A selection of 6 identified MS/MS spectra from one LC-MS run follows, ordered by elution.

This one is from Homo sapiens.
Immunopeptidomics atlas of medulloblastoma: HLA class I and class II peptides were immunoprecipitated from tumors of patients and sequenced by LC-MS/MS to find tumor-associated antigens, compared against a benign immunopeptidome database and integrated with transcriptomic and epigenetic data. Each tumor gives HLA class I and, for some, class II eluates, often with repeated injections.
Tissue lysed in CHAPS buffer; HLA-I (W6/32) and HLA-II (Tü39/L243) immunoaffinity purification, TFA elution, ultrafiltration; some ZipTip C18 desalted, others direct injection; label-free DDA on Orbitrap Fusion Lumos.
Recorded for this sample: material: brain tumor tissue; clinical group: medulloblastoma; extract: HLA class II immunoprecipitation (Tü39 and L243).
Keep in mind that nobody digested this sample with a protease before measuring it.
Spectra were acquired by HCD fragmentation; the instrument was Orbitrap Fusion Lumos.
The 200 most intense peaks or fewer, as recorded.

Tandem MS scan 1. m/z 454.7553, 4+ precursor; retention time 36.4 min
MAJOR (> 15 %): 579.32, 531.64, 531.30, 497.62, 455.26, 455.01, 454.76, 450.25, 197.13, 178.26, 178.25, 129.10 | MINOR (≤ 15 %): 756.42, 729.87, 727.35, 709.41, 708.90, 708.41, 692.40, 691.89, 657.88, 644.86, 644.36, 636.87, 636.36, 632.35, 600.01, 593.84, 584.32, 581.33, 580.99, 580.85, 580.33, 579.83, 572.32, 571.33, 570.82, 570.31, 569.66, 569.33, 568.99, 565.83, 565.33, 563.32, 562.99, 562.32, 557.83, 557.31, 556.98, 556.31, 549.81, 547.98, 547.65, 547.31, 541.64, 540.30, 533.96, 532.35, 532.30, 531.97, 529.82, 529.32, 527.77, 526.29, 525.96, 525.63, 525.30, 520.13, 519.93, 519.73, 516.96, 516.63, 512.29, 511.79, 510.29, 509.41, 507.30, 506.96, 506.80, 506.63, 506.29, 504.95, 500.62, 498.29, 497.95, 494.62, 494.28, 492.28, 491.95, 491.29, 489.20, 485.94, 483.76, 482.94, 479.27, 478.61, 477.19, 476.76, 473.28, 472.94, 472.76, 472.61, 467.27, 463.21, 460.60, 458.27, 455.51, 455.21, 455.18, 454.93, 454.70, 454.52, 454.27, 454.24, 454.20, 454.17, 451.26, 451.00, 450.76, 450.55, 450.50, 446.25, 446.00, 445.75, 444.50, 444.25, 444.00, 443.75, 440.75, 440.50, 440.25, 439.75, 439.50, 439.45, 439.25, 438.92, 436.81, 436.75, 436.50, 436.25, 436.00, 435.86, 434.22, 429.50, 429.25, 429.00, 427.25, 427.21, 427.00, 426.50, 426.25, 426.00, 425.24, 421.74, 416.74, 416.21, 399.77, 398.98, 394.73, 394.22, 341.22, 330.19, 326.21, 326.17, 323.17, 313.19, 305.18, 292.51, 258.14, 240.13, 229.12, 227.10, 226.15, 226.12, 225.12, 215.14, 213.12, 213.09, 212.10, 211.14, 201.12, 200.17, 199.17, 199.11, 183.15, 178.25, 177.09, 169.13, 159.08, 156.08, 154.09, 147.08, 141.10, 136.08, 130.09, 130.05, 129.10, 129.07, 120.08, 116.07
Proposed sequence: [Gln->pyro-Glu]-QLTGYRVRVTPKEKTG
Assignment confidence: confident, 99%
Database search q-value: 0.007
Taxon: Homo sapiens
Fragment matches: immonium Y 136.08; y2-18 159.08; y2 177.09; a2 197.13; b2 225.12; y3 305.18; b3 326.17; y6^2 330.19; y4-18 416.21; y15^4 427.00; y15^4 iso1 427.25; y4 434.22; p-18^4 450.25; p-18^4 iso1 450.50; p-18^4 iso2 450.76; p-18^4 iso3 451.00; p^4 454.76; p^4 iso1 455.01; p^4 iso2 455.26; p^4 iso3 455.51; y12^3 478.61; y13^3 497.62; y13^3 iso1 497.95; y13^3 iso2 498.29; y14^3 531.30; y14^3 iso1 531.64; y14^3 iso2 531.97; y14^3 iso3 532.30; b14^3 547.31; b14^3 iso1 547.65; b14^3 iso2 547.98; y10^2 557.83; y5 562.32; y5 iso1 563.32; y15^3 568.99; y15^3 iso1 569.33; y15^3 iso2 569.66; b10-18^2 570.31; b10^2 579.32; b10^2 iso1 579.83; b10^2 iso2 580.33; b15^3 580.99; b12^2 691.89; b12^2 iso1 692.40; y12-18^2 708.41; b13^2 756.42

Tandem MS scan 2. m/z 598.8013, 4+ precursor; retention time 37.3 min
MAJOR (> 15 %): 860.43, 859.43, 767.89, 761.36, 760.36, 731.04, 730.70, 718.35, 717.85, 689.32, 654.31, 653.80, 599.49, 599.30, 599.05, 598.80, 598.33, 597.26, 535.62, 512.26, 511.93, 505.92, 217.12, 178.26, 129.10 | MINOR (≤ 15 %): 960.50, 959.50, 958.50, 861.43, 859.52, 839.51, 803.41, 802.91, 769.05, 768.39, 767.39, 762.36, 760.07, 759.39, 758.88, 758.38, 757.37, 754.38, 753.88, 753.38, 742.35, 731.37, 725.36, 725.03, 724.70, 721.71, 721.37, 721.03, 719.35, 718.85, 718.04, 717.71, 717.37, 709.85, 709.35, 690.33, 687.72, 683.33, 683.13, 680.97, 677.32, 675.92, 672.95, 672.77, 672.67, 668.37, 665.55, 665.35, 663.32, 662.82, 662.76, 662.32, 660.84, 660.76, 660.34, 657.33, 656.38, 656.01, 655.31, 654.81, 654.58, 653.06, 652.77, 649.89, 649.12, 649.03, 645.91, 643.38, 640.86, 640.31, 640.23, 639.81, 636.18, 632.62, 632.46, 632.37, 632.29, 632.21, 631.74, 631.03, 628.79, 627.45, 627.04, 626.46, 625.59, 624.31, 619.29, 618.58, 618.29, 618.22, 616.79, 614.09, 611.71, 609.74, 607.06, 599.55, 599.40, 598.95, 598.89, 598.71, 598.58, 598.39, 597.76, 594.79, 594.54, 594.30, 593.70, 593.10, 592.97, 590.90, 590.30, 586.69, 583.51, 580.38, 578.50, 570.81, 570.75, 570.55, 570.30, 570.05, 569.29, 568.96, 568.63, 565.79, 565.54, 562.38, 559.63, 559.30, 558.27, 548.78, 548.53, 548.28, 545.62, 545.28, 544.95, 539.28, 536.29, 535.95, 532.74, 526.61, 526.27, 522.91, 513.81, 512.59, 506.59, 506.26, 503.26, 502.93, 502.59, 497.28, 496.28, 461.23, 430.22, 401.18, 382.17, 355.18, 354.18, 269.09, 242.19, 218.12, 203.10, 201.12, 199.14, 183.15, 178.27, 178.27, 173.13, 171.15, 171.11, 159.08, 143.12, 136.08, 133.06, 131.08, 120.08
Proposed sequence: DREQRESYELKVVAADRGSPS
Assignment confidence: confident, 99%
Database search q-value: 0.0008
Taxon: Homo sapiens
Fragment matches: immonium Y 136.08; int VA-28 143.12; int VA 171.11; int VV-28 171.15; int VV 199.14; y2 203.10; int LK 242.19; b3 401.18; y9^2 430.22; y5 503.26; b12^3 511.93; b12^3 iso1 512.26; b12^3 iso2 512.59; b8^2 532.74; b13^3 544.95; b13^3 iso1 545.28; b13^3 iso2 545.62; b14^3 568.63; b14^3 iso1 568.96; y20^4 570.05; y20^4 iso1 570.30; y20^4 iso2 570.55; p-18^4 594.30; p-17^4 594.54; p-17^4 iso1 594.79; p^4 598.80; p^4 iso1 599.05; p^4 iso2 599.30; p^4 iso3 599.55; y6 618.29; y6 iso1 619.29; b10^2 653.80; b10^2 iso1 654.31; b10^2 iso2 654.81; b10^2 iso3 655.31; y7 689.32; y7 iso1 690.33; b11^2 717.85; b11^2 iso1 718.35; b11^2 iso2 718.85; b11^2 iso3 719.35; b19^3 730.70; b19^3 iso1 731.04; b19^3 iso2 731.37; y8-18 742.35; b12-18^2 758.38; b12-18^2 iso1 758.88; b12-18^2 iso2 759.39; y8 760.36; y8 iso1 761.36; y8 iso2 762.36; b12^2 767.39; b12^2 iso1 767.89; b12^2 iso2 768.39; y9 859.43; y9 iso1 860.43; y9 iso2 861.43; y10 958.50; y10 iso1 959.50; y10 iso2 960.50

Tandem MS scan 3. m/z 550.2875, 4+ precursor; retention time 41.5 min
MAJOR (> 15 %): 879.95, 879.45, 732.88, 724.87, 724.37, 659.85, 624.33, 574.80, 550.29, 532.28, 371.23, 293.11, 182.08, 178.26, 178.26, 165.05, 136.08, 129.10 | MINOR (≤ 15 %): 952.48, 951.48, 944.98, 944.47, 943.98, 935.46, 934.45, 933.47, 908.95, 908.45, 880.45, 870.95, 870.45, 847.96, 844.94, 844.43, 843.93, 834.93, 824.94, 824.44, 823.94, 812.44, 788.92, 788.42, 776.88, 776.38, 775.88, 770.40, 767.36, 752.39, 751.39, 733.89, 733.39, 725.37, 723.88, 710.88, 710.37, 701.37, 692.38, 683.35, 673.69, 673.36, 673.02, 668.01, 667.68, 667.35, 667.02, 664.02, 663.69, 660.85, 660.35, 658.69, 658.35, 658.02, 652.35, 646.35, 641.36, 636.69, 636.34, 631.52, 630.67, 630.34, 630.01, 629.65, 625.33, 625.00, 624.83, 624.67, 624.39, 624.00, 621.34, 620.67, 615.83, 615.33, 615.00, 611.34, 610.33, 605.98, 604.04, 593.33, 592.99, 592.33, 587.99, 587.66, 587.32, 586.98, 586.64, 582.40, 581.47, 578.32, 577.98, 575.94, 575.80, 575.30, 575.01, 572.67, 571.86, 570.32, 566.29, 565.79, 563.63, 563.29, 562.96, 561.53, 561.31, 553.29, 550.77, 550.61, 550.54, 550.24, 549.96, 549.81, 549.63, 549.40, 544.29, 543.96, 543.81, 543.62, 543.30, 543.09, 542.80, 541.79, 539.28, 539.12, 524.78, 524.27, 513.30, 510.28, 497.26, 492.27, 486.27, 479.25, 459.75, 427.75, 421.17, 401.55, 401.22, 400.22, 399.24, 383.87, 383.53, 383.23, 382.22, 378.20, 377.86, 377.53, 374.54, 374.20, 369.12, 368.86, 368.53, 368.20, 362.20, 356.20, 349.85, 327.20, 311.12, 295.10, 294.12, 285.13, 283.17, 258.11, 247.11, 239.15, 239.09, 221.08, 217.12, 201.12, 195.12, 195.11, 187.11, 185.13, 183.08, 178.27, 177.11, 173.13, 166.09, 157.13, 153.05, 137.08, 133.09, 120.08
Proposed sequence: RKNPKFM[Oxidation]ETVAEKALQEY
Assignment confidence: confident, 99%
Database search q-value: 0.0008
Taxon: Homo sapiens
Fragment matches: immonium F 120.08; immonium Y 136.08; immonium Y iso1 137.08; y1 182.08; y1 iso1 183.08; y2-18 293.11; y2-18 iso1 294.12; y2 311.12; b8^3 349.85; b3-17 382.22; b9^3 383.53; b9^3 iso1 383.87; b3 399.24; int AEKA 400.22; y3-18 421.17; b7^2 459.75; b8^2 524.27; b8^2 iso1 524.78; p^4 550.29; b9-18^2 565.79; b9-18^2 iso1 566.29; b9^2 574.80; b9^2 iso1 575.30; b9^2 iso2 575.80; b15^3 587.32; b15^3 iso1 587.66; b15^3 iso2 587.99; b10-18^2 615.33; b10-18^2 iso1 615.83; b10^2 624.33; b5 624.39; b10^2 iso1 624.83; b10^2 iso2 625.33; b16^3 630.01; b16^3 iso1 630.34; b16^3 iso2 630.67; b11^2 659.85; b11^2 iso1 660.35; b11^2 iso2 660.85; b17^3 673.02; b17^3 iso1 673.36; b17^3 iso2 673.69; b12^2 724.37; b12^2 iso1 724.87; b12^2 iso2 725.37; y6 751.39; b13^2 788.42; b13^2 iso1 788.92; b14^2 823.94; b14^2 iso1 824.44; b14^2 iso2 824.94; y8-18 933.47; y8-17 934.45; y8-17 iso1 935.46; y8 951.48; y8 iso1 952.48

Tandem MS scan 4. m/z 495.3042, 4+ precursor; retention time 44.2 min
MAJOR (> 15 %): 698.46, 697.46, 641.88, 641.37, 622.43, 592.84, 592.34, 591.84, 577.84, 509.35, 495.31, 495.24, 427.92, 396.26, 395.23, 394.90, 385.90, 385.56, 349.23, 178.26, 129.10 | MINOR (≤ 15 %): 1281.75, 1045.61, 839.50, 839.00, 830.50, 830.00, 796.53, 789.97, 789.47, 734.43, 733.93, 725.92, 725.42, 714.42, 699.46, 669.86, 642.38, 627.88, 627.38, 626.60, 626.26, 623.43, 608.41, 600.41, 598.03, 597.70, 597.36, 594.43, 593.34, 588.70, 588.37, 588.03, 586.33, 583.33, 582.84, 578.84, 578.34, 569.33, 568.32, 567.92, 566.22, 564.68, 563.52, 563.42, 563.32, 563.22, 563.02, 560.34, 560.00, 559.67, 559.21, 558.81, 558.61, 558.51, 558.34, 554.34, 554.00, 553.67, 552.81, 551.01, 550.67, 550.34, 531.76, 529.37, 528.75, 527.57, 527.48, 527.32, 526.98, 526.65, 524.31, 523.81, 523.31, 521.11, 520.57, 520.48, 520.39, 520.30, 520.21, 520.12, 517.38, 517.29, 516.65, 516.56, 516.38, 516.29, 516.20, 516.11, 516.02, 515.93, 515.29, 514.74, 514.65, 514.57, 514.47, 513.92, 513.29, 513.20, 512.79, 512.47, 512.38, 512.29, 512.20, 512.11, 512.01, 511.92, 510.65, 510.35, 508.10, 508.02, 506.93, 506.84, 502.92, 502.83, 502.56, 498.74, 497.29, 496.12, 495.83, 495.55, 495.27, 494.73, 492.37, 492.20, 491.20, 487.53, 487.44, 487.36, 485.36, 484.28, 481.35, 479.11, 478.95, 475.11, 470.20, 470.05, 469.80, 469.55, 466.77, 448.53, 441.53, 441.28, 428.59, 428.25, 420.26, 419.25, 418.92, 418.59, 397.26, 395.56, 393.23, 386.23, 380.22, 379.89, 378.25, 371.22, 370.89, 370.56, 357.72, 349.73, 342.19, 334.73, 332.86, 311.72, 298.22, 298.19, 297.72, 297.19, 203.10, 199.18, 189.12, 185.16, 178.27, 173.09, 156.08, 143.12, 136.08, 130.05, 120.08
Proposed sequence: RKTEAKAFLHVPAKVIIG
Assignment confidence: confident, 99%
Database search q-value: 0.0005
Taxon: Homo sapiens
Fragment matches: immonium F 120.08; y2 189.12; int PAK 297.19; int PAK iso1 298.19; y7^2 349.23; y7^2 iso1 349.73; b6^2 357.72; b7^2 393.23; b10^3 394.90; b10^3 iso1 395.23; b10^3 iso2 395.56; int VPAK 396.26; int VPAK iso1 397.26; b11^3 427.92; b11^3 iso1 428.25; b11^3 iso2 428.59; b8^2 466.77; b4-18 497.29; int PAKVI 509.35; int PAKVI iso1 510.35; b4 515.29; b9^2 523.31; b9^2 iso1 523.81; b14^3 526.65; b14^3 iso1 526.98; b14^3 iso2 527.32; y5 529.37; a5 558.34; b15^3 559.67; b15^3 iso1 560.00; b15^3 iso2 560.34; b5-18 568.32; b10-18^2 582.84; b10-18^2 iso1 583.33; b5 586.33; b10^2 591.84; b10^2 iso1 592.34; b10^2 iso2 592.84; b10^2 iso3 593.34; y6 600.41; int PAKVII 622.43; int PAKVII iso1 623.43; b11^2 641.37; b11^2 iso1 641.88; b11^2 iso2 642.38; y7 697.46; y7 iso1 698.46; y7 iso2 699.46; b6 714.42; b13^2 725.42; b13^2 iso1 725.92; b14^2 789.47; b14^2 iso1 789.97; y8 796.53; b15-18^2 830.00; b15-18^2 iso1 830.50; b15^2 839.00; b15^2 iso1 839.50; b9 1045.61; b11 1281.75

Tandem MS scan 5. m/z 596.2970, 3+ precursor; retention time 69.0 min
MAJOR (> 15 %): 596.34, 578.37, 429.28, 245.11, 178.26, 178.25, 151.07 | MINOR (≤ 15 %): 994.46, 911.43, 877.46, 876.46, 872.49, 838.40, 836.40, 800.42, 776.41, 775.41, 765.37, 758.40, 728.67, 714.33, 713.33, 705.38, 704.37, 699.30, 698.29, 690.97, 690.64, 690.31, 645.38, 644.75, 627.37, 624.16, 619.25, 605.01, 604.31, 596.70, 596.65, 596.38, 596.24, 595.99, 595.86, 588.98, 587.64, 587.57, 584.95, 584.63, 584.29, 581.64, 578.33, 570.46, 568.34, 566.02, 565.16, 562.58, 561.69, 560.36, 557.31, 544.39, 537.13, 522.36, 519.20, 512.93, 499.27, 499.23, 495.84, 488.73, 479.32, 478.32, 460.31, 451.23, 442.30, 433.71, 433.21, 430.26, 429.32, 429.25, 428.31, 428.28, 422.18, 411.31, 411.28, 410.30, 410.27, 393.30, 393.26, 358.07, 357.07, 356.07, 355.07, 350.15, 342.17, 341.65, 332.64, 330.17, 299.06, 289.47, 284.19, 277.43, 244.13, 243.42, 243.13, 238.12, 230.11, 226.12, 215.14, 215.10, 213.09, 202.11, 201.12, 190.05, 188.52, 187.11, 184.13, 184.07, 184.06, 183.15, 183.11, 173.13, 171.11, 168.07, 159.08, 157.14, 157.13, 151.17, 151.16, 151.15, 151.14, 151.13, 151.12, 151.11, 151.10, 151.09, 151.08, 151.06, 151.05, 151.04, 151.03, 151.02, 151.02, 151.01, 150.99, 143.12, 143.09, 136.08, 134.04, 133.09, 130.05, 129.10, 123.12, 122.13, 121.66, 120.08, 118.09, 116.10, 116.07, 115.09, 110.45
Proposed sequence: VDVHFDPTTAFRAPDV
Assignment confidence: probable, 90%
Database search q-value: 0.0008
Taxon: Homo sapiens
Fragment matches: y1 118.09; immonium F 120.08; a2 187.11; b2 215.10; b4^2 226.12; y3 330.17; b4 451.23; y5 557.31; y6 704.37; y6 iso1 705.38; b6 713.33; b6 iso1 714.33; y7 775.41; y7 iso1 776.41; y8 876.46; y8 iso1 877.46; b8 911.43; b9-18 994.46

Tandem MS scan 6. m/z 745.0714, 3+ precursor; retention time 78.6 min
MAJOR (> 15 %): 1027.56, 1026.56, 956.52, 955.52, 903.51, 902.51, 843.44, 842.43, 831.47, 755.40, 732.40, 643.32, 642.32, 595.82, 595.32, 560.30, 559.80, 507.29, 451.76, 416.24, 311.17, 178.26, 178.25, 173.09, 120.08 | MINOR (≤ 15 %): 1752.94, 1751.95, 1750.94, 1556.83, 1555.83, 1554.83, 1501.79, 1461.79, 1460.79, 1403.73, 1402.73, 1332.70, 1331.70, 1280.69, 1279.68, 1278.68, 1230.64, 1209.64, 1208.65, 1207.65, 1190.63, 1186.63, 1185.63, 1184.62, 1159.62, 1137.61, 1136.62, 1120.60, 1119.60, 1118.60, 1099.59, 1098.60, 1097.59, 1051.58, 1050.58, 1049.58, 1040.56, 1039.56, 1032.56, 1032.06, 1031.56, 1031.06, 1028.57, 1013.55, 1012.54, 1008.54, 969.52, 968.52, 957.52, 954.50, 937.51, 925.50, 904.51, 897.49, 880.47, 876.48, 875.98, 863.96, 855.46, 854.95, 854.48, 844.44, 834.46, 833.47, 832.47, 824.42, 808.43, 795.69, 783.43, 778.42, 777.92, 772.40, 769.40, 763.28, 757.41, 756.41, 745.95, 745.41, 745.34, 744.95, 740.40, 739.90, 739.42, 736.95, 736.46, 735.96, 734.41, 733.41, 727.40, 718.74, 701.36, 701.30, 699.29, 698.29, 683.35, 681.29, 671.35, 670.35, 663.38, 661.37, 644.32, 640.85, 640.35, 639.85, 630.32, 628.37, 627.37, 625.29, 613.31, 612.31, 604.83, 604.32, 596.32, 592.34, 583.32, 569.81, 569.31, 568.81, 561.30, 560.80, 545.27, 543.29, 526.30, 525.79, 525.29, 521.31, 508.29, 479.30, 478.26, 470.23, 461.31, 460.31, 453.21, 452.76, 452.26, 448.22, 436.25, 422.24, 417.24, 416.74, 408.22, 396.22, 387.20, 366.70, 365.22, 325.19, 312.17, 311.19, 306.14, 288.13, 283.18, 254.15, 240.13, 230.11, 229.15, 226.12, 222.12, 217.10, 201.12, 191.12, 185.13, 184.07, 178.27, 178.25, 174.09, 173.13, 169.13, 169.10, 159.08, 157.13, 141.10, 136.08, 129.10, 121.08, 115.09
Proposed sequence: APAAPVPQVAFSAALSLPRSEPG
Assignment confidence: probable, 90%
Competing matches: PAAAPVPQVAFSAALSLPRSEPG [unlikely, 10%]
The order of two neighbouring residues is in doubt.
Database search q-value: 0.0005
Taxon: Homo sapiens
Fragment matches under the best match: immonium F 120.08; immonium F iso1 121.08; a2 141.10; int AL-28 157.13; int SA 159.08; b2 169.10; y2 173.09; int LS-28 173.13; y2 iso1 174.09; int AL 185.13; int LS 201.12; b3-18 222.12; int PQ 226.12; int SAA 230.11; b3 240.13; a4 283.18; int AFS-18 288.13; int AFS 306.14; b4 311.17; b4 iso1 312.17; int VPQ 325.19; int APVP 365.22; int PQVA 396.22; b5 408.22; int PVPQ 422.24; int PAAPV 436.25; int PRSE 470.23; y9^2 478.26; a6 479.30; b6 507.29; b6 iso1 508.29; int PVPQV 521.31; int PQVAF 543.29; y5 545.27; int PVPQVA 592.34; y6-17 625.29; int PQVAFS 630.32; y6 642.32; y6 iso1 643.32; y6 iso2 644.32; b8 732.40; b8 iso1 733.41; b8 iso2 734.41; y7 755.40; y7 iso1 756.41; y7 iso2 757.41; y8-18 824.42; b9 831.47; b9 iso1 832.47; b9 iso2 833.47; y8 842.43; y8 iso1 843.44; y8 iso2 844.44; y17-18^2 854.95; y17^2 863.96; b10 902.51; b10 iso1 903.51; b10 iso2 904.51; y9-18 937.51; y9 955.52; y9 iso1 956.52; y9 iso2 957.52; y10-18 1008.54; y10 1026.56; y10 iso1 1027.56; y10 iso2 1028.57; b21^2 1031.06; b21^2 iso1 1031.56; b21^2 iso2 1032.06; b21^2 iso3 1032.56; b11 1049.58; b11 iso1 1050.58; b11 iso2 1051.58; y11 1097.59; y11 iso1 1098.60; y11 iso2 1099.59; b12-18 1118.60; b12-18 iso1 1119.60; b12-18 iso2 1120.60; b12 1136.62; b12 iso1 1137.61; y12 1184.62; y12 iso1 1185.63; y12 iso2 1186.63; b13-17 1190.63; b13 1207.65; b13 iso1 1208.65; b13 iso2 1209.64; b14 1278.68; b14 iso1 1279.68; b14 iso2 1280.69; y13 1331.70; y13 iso1 1332.70; y14 1402.73; y14 iso1 1403.73; b16-18 1460.79; b16-18 iso1 1461.79; y15 1501.79